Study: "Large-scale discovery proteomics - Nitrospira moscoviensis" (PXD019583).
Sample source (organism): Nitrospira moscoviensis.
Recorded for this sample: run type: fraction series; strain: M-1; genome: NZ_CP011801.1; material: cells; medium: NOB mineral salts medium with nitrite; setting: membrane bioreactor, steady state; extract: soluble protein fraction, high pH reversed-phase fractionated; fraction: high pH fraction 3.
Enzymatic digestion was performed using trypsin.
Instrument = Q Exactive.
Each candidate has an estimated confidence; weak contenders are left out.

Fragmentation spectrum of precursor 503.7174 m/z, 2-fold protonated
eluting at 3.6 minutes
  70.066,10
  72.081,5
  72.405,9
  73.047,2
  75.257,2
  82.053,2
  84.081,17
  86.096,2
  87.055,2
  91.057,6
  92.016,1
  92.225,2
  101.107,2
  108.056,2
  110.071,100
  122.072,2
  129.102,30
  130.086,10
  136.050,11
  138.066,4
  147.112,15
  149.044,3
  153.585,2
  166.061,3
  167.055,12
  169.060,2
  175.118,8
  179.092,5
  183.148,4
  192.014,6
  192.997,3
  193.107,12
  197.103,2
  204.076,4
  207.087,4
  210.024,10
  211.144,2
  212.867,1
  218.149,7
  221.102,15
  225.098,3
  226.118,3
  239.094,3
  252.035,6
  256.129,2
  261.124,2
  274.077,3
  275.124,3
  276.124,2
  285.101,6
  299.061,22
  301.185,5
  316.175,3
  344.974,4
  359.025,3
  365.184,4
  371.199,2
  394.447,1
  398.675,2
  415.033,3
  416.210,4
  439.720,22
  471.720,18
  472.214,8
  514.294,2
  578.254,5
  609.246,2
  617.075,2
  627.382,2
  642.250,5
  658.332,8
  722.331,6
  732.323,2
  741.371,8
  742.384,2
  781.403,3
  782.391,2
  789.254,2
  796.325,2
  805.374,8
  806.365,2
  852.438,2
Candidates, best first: {"HM(ox)LEDM(ox)AK": "99%"}
Calculated monoisotopic mass: 1005.4260 Da; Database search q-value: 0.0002; Species: Nitrospira moscoviensis; Observed mass: 1005.420 Da
Peak labels:
- imm H, 110.071
- y1-H2O, 129.102
- prec-CH4SO++, 471.720
- imm K-NH3, 84.081
- y1, 147.112
- b2-CH4SO, 221.102
- y1-NH3, 130.086
- y7-CH4SO, 805.374
- y2, 218.149
- y6, 722.331
- b2, 285.101
- y3-CH4SO, 301.185
- b5-CH4SO, 578.254
- b5, 642.250
- y3, 365.184
- y4-CH4SO, 416.210
- b7-CH4SO, 796.325
- imm L/I, 86.096
- y5, 609.246
- imm K, 101.107